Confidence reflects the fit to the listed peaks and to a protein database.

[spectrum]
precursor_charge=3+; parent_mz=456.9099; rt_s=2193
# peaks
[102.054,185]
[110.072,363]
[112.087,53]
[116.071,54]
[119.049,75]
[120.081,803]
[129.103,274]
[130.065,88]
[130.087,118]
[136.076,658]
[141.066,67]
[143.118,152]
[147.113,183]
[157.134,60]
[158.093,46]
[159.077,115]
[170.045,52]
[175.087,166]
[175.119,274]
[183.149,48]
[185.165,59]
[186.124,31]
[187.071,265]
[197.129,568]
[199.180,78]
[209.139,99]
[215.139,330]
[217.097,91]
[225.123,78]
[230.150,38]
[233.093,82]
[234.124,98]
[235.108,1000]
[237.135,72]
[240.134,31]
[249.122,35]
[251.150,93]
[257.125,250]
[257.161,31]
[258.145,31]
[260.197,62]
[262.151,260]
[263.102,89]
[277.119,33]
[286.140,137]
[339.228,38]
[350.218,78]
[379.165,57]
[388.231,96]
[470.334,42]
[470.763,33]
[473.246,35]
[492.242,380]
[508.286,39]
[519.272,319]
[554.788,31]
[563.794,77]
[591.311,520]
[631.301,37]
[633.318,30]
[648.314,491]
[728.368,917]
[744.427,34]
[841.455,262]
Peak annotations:
y6 728.368
y5 591.311
y4 492.242
H immonium 110.072
a2 215.139
y1 175.119
y7 841.455
y2 262.151
a1 102.054
internal-GEV 286.140
internal-VLH 350.218
b2-H2O 225.123
y10 2+ 563.794
R-NH3 immonium 112.087
y1-NH3 158.093
y8 2+ 470.763
y10-H2O 2+ 554.788
Best match: EIGEVLHVTESR 0.99
Modifications: none
Molecular formula: C58H97N17O21
Explained intensity: 36%
Bond coverage: 8 of 11
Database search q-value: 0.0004

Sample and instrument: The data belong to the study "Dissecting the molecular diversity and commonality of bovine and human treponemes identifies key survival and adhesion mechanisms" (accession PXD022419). Experimental condition: organism: Treponema pedis; material: cell pellet. Digestion of the proteins employed trypsin. Run on Q Exactive.